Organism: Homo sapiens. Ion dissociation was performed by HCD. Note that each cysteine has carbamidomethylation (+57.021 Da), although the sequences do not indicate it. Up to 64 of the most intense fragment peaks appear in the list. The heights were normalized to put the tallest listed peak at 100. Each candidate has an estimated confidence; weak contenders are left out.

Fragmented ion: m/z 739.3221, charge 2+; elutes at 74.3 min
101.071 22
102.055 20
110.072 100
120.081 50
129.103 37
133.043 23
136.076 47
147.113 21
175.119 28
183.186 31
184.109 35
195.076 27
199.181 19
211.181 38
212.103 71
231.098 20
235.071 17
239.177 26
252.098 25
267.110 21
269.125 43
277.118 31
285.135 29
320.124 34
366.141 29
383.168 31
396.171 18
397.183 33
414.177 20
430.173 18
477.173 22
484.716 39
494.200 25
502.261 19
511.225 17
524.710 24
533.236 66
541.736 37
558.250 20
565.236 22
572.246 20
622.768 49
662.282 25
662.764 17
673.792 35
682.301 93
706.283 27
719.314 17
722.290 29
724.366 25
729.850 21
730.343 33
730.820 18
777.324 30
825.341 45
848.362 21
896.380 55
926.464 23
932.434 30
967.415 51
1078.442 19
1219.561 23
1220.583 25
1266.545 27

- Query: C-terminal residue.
  The residue is threonine (T).

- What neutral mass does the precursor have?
  1476.630 Da = 2 × (m/z − 1.00728).

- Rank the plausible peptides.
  {"NPGNQAAYEHFET": "99%"}

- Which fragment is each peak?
  * 110.072 = immonium H
* 682.301 = y_12++
* 212.103 = b_2
* 533.236 = y_4
* 896.380 = y_7
* 967.415 = y_8
* 120.081 = immonium F
* 136.076 = immonium Y
* 825.341 = y_6
* 269.125 = b_3
* 541.736 = b_10++
* 184.109 = a_2
* 673.792 = y_12-NH3++
* 397.183 = PGNQ internal
* 383.168 = b_4
* 277.118 = FE internal
* 366.141 = b_4-NH3
* 285.135 = HF internal
* 195.076 = b_2-NH3
* 1266.545 = y_11
* 252.098 = b_3-NH3
* 662.282 = y_5
* 494.200 = b_5-NH3
* 101.071 = immonium Q
* 565.236 = b_6-NH3
* 267.110 = EH internal
* 414.177 = EHF internal
* 231.098 = y_2-H2O
* 102.055 = y_1-H2O
* 1078.442 = y_9-NH3
* 430.173 = YEH internal
* 511.225 = b_5